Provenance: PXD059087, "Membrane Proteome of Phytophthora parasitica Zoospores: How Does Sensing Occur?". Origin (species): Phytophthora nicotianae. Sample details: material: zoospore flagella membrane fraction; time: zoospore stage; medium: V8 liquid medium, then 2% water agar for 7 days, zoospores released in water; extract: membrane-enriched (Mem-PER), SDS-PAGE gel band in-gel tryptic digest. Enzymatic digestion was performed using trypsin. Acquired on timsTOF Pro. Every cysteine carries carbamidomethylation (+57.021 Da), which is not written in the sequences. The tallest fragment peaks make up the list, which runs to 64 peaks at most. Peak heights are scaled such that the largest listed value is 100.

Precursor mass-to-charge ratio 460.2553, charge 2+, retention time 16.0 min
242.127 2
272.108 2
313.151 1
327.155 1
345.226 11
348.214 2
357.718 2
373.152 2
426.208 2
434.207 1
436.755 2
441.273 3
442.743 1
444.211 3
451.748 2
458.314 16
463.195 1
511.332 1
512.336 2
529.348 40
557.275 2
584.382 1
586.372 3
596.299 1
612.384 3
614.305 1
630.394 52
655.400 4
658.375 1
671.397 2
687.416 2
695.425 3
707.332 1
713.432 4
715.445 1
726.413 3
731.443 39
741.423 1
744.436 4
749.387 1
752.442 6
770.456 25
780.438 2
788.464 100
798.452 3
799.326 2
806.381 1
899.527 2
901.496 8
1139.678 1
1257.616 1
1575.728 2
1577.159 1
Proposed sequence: MGTTAIGIR
Probability correct: 0.99
Formula: C38H70N12O12S | Theoretical neutral mass: 918.4957 Da | Error: +0.4 ppm | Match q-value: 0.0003 | Protein match: Proteasome subunit alpha type (AM587_10011840, W2G0V2) | Species: Phytophthora nicotianae | Residues the ladder does not order: G7-R9
Marked peaks:
272.108,b_3-H2O
345.226,y_3
373.152,b_4-H2O
451.748,prec-NH3 2+
458.314,y_4
529.348,y_5
557.275,b_6-H2O
612.384,y_6-H2O
614.305,b_7-H2O
630.394,y_6
713.432,y_7-H2O
731.443,y_7
770.456,y_8-H2O
788.464,y_8